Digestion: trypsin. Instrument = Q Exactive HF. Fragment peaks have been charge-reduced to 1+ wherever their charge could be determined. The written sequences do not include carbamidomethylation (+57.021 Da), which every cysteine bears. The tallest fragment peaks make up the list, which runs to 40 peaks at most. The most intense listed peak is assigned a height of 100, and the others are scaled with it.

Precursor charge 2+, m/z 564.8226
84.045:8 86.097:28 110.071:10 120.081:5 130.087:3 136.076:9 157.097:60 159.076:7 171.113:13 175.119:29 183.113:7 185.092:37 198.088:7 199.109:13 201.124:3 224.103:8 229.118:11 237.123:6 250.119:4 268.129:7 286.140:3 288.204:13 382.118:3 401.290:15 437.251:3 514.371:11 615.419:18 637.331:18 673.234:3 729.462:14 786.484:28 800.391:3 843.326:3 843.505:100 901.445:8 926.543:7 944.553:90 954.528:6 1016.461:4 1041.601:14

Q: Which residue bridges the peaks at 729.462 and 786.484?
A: It works out to 57.022, which fits glycine (G) (residue mass 57.021).

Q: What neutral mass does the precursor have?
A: (m/z − 1.00728) × 2 = 1127.631 Da.

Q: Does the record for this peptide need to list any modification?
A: No, none to report.

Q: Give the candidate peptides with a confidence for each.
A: SPTGGNTLLLR
Posterior probability: 99%

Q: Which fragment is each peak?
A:
  175.119 y1
  288.204 y2
  401.290 y3
  514.371 y4
  615.419 y5
  729.462 y6
  786.484 y7
  843.505 y8
  944.553 y9
  1041.601 y10
  185.092 b2
  286.140 b3
  954.528 b10
  926.543 y9-H2O
  268.129 b3-H2O
  157.097 a2
  159.076 int TG
  171.113 int PT-CO
  199.109 int PT
  86.097 immonium L/I

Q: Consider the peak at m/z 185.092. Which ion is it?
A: Peak at m/z 185.092, assigned b2: the first 2 residues (SP), charge 1+.

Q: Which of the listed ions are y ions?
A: y1, y2, y3, y4, y5, y6, y7, y8, y9 and y10.